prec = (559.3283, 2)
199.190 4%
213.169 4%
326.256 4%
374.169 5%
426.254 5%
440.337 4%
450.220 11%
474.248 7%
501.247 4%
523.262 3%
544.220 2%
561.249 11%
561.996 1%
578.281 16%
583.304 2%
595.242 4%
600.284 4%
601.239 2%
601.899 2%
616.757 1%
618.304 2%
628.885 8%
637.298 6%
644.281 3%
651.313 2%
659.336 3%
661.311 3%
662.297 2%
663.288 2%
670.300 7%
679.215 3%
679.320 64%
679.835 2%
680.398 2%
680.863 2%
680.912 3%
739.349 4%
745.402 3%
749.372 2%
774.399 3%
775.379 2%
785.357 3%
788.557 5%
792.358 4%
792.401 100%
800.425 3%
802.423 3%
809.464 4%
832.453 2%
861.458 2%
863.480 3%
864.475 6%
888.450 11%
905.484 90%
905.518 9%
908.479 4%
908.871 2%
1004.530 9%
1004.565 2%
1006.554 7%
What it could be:
1. IVILTQSGMR (0.99)
Modified residues: none | Molecular formula: C48H88N14O14S | Intensity explained: 65% | Bonds covered: 6 of 9 | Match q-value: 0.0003 | Measured neutral mass: 1116.642 Da | Order taken from the database: S7-R10
Explained peaks: y4 450.220 | y5 578.281 | y6 679.320 | y7 792.401 | y8 905.484 | y9 1004.565 | y5-NH3 561.249 | y6-H2O 661.311 | y6-NH3 662.297 | y7-H2O 774.399 | y7-NH3 775.379 | y8-NH3 888.450 | int TQSG 374.169

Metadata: Proteins were proteolysed with trypsin.